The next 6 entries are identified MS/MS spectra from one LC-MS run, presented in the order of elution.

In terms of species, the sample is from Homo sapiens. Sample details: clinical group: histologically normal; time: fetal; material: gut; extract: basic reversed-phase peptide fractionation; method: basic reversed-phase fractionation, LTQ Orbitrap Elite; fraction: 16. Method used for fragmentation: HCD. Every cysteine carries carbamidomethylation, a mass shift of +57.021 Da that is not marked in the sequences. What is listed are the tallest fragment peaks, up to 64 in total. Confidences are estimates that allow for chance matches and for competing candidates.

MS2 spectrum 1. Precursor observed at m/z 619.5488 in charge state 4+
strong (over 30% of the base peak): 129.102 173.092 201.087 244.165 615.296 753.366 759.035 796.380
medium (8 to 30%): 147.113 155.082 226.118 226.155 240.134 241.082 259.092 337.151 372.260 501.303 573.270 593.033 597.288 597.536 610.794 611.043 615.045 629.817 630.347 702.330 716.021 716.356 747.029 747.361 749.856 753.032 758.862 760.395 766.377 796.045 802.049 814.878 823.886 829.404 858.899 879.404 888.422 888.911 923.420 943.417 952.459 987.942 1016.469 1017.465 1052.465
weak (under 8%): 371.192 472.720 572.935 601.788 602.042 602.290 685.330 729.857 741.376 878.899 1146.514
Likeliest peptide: AEENKKEDKEKEEEEEEKPK
ID confidence: very strong, 99%
Lower-ranked matches: nothing close
Mass error: +0.0 ppm; From protein: Caldesmon (CALD1, Q05682); Location: 180-199; Taxon: Homo sapiens; Neutral mass: 2474.166 Da
Identified fragments:
y1-H2O: 129.102
y1: 147.113
a2: 173.092
b2: 201.087
y2-H2O: 226.155
int EE-H2O: 241.082
y2: 244.165
int EE: 259.092
y6-H2O^2: 371.192
y3: 372.260
b8^2: 472.720
y4: 501.303
b14^3: 572.935
b14^3 M+1: 573.270
y19^4: 601.788
y19^4 M+1: 602.042
y19^4 M+2: 602.290
precursor-H2O^4: 615.045
precursor-NH3^4: 615.296
y5: 630.347
y11^2: 702.330
y17^3: 716.021
y17^3 M+1: 716.356
b12^2: 729.857
y6-H2O: 741.376
y18^3: 759.035
y12^2: 766.377
y19^3: 802.049
y13-H2O^2: 814.878
y13^2: 823.886
b7: 829.404
b14^2: 858.899
y14-H2O^2: 879.404
y7: 888.422
b15^2: 923.420
y15^2: 952.459
b16^2: 987.942
y8: 1017.465
b17^2: 1052.465
y9: 1146.514

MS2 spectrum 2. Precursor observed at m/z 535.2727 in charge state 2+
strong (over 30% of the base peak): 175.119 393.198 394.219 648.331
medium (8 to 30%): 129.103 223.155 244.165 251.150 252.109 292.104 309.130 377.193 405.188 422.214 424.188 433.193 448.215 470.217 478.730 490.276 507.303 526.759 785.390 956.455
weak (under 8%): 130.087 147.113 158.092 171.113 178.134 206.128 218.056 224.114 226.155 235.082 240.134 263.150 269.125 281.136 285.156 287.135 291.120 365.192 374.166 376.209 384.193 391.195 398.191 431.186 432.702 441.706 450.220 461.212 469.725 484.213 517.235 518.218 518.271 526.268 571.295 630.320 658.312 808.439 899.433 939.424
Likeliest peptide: LGNHLSGSER
ID confidence: very strong, 99%
Lower-ranked matches: nothing close
Mass error: -0.3 ppm; From protein: Transforming growth factor-beta-induced protein ig-h3 (TGFBI, Q15582); Location: 400-409; Taxon: Homo sapiens; Neutral mass: 1068.531 Da
Identified fragments:
y1-NH3: 158.092
b2: 171.113
y1: 175.119
int HL-CO: 223.155
int NH-CO: 224.114
int HL: 251.150
int NH: 252.109
b3: 285.156
y2-NH3: 287.135
int GNH: 309.130
int NHL: 365.192
y3-NH3: 374.166
y7-H2O^2: 384.193
y3: 391.195
y7^2: 393.198
a4: 394.219
b4-NH3: 405.188
b4: 422.214
y4-NH3: 431.186
y8-NH3^2: 441.706
y4: 448.215
y8^2: 450.220
y9-H2O^2: 469.725
y9-NH3^2: 470.217
y9^2: 478.730
y5-H2O: 517.235
y5-NH3: 518.218
b5-NH3: 518.271
precursor-H2O^2: 526.268
precursor-NH3^2: 526.759
y6-H2O: 630.320
y6: 648.331
y7: 785.390
y8: 899.433
y9-NH3: 939.424
y9: 956.455

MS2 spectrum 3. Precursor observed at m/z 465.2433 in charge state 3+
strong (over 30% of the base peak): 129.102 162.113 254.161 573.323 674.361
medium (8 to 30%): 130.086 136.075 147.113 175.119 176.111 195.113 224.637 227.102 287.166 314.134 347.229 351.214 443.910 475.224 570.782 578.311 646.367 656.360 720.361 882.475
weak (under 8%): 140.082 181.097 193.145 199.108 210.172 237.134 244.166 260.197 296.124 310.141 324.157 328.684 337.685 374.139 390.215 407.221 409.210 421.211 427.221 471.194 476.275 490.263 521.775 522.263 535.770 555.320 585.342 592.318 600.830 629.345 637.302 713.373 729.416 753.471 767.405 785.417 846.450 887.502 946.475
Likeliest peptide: RPPPPEM(ox)PESLK
ID confidence: very strong, 99%
Lower-ranked matches: nothing close
Mass error: +0.7 ppm; From protein: Solute carrier family 25 member 3 (SLC25A3, Q00325); Location: 344-355; Taxon: Homo sapiens; Neutral mass: 1392.708 Da
Identified fragments:
y1-H2O: 129.102
y1-NH3: 130.086
y1: 147.113
b3^2: 176.111
int PP: 195.113
int PE-CO: 199.108
b4^2: 224.637
int PE: 227.102
b2-NH3: 237.134
b2: 254.161
y2: 260.197
y5^2: 287.166
int PES-H2O: 296.124
int PES: 314.134
int PPE: 324.157
b6^2: 337.685
y3: 347.229
b3: 351.214
int PEM(ox): 374.139
int PPPE: 421.211
int PESL: 427.221
precursor-CH4SO^3: 443.910
int PPEM(ox): 471.194
y4: 476.275
y9^2: 522.263
y10^2: 570.782
y5: 573.323
a6: 646.367
y6-CH4SO: 656.360
b6: 674.361
y6: 720.361

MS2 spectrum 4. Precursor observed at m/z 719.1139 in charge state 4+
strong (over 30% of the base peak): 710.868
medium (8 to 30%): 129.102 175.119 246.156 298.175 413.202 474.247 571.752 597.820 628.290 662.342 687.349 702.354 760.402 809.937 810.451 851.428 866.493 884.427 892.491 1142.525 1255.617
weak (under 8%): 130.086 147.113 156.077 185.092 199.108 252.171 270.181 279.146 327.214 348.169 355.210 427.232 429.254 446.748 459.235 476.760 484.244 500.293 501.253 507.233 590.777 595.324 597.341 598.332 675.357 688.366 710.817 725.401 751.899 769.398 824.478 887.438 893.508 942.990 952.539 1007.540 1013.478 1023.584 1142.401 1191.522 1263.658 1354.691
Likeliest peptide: LGRPSEEDEELVVPELERAPGHGTTR
ID confidence: strong, 90%
Lower-ranked matches: nothing close
Mass error: -1.7 ppm; From protein: A disintegrin and metalloproteinase with thrombospondin motifs 1 (ADAMTS1, Q9UHI8); Location: 50-75; Taxon: Homo sapiens; Neutral mass: 2872.426 Da
Identified fragments:
y1: 175.119
int PS: 185.092
b3: 327.214
y13^3: 474.247
y9^2: 476.760
b9^2: 507.233
b10^2: 571.752
y11^2: 597.820
b11^2: 628.290
y12^2: 662.342
y19^3: 702.354
y13^2: 710.868
y14-NH3^2: 751.899
y14^2: 760.402
y15^2: 809.937

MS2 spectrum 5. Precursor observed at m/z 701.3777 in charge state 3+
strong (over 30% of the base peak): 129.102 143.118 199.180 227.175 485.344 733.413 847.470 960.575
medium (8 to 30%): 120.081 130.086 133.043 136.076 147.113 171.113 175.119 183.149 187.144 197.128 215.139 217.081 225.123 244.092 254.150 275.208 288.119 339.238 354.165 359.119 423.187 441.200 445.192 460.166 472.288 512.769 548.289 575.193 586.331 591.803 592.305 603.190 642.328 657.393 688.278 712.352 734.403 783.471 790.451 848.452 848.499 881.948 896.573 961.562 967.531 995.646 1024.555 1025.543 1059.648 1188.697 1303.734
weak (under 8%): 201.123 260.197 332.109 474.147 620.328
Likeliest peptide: LLLTDDQDEVLGGM(ox)TPLKK
ID confidence: strong, 90%
Lower-ranked matches: nothing close
Mass error: +6.5 ppm; From protein: N-acetylglucosamine-6-sulfatase (GNS, P15586); Location: 51-69; Taxon: Homo sapiens; Neutral mass: 2101.111 Da
Identified fragments:
y1-H2O: 129.102
y1-NH3: 130.086
y1: 147.113
a2: 199.180
b2: 227.175
y2: 275.208
int TDD: 332.109
int PLK: 339.238
int DDQ: 359.119
int LTDD: 445.192
int TDDQ: 460.166
int DDQD: 474.147
y4: 485.344
y8-CH4SO: 783.471
y7: 790.451
y8: 847.470

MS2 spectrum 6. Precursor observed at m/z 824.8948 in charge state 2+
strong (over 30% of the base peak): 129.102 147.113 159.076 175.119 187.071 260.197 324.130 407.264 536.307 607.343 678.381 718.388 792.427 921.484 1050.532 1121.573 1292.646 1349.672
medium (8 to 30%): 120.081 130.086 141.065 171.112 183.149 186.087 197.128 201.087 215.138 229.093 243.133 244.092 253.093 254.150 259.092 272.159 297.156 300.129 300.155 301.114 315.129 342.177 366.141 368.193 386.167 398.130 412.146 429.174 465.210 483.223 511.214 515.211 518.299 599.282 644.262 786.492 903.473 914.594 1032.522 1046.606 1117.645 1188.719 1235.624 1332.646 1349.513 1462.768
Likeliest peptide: GEIGGNAEENAAEFLK
ID confidence: very strong, 99%
Lower-ranked matches: nothing close
Mass error: +0.6 ppm; From protein: Succinate--CoA ligase [ADP/GDP-forming] subunit alpha, mitochondrial (SUCLG1, P53597); Location: 256-271; Taxon: Homo sapiens; Neutral mass: 1647.775 Da
Identified fragments:
immonium F: 120.081
y1-H2O: 129.102
y1-NH3: 130.086
y1: 147.113
a2: 159.076
b2: 187.071
int GGN: 229.093
y2: 260.197
a3: 272.159
int GGNA: 300.129
b3: 300.155
int NAE: 315.129
int IGGN: 342.177
int ENAA: 386.167
y3: 407.264
b6-NH3: 511.214
y4-H2O: 518.299
y4: 536.307
b7: 599.282
y5: 607.343
y6: 678.381
y7: 792.427